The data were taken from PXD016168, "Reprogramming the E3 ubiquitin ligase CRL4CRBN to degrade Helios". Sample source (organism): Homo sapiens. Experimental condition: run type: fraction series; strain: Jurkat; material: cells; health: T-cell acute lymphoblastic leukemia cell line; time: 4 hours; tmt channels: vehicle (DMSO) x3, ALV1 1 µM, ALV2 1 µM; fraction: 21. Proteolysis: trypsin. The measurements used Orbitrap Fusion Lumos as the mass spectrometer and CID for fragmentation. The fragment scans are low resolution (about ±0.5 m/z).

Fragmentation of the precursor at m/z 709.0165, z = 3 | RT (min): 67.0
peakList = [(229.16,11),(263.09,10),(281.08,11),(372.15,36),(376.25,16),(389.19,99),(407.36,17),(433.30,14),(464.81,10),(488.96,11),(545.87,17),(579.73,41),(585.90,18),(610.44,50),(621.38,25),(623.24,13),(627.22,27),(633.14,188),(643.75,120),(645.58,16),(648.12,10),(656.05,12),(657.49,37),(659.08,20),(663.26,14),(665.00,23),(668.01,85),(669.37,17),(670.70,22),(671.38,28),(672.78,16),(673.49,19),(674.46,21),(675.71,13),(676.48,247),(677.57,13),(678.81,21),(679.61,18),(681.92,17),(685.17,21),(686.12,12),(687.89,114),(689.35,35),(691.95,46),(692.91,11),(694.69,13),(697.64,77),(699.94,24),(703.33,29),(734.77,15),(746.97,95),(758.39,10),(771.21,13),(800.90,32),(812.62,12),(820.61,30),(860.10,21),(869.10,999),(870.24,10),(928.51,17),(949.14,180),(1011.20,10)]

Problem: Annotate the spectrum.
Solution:
m/z 657.49: y4
m/z 610.44: y8++
m/z 668.01: y9++
m/z 746.97: y11++
m/z 820.61: y12++
m/z 869.10: y13++
m/z 579.73: y13+++
m/z 949.14: y14++
m/z 389.19: b3
m/z 659.08: y9-H2O++
m/z 860.10: y13-H2O++
m/z 372.15: b3-NH3
m/z 633.14: b5 or y14+++

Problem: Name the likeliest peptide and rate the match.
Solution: NNC(cam)PFSADENYRPLAK(tmt)
Reliability: almost certain

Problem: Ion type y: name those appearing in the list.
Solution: y4, y8, y9, y11, y12, y13 and y14.

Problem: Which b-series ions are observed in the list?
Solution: b3.

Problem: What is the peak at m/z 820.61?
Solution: The peak at m/z 820.61 is y12++: the last 12 residues (FSADENYRPLAK), charge 2+.

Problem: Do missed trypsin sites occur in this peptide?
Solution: No site was missed.